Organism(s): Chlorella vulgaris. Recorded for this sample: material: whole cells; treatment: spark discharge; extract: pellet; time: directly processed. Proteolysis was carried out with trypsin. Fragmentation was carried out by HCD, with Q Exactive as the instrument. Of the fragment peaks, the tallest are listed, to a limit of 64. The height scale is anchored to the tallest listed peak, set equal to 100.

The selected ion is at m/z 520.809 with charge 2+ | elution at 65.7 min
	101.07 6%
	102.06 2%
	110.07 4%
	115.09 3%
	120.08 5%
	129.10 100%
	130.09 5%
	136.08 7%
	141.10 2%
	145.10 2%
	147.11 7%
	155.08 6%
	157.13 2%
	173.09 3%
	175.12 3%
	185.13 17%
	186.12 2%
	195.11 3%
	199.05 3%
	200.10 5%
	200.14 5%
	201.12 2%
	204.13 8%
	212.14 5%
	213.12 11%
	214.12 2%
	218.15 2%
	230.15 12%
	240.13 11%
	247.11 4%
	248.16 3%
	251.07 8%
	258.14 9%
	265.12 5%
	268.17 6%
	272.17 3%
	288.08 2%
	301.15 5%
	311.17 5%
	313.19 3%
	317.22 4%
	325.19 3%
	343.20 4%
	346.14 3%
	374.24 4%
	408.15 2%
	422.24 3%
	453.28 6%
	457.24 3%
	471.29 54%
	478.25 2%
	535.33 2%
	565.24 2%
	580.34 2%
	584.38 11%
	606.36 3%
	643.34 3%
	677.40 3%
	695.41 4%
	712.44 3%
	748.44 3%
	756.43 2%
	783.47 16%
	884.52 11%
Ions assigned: {"y1 +K": 147.11, "y2 +G": 204.13, "y3 +L": 317.22, "y4 +G": 374.24, "y5 +P": 471.29, "y6 +L": 584.38, "y7 +Q": 712.44, "y8 +A": 783.47, "y9 +T": 884.52, "b2 +(cam)-VT": 258.14, "b4 +AQ": 457.24, "y1-NH3": 130.09, "y2-H2O": 186.12, "y7-NH3": 695.41, "b2-H2O": 240.13, "b3-H2O": 311.17, "a1": 129.10, "a2": 230.15, "internal TA-CO": 145.10, "internal PG": 155.08, "internal TA": 173.09, "internal AQ": 200.10, "internal LPG": 268.17, "internal TAQ": 301.15, "internal AQL": 313.19, "internal PGLG": 325.19, "imm. Q": 101.07}
Peptide matches:
* (cam)-VTAQLPGLGK	0.90
Modifications: carbamidomethylation on the N-terminus
Intensity explained: 68%
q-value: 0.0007
Protein: Uncharacterized protein (D9Q98_006104, A0A9D4TWX3)
Taxon: Chlorella vulgaris
Order taken from the database: none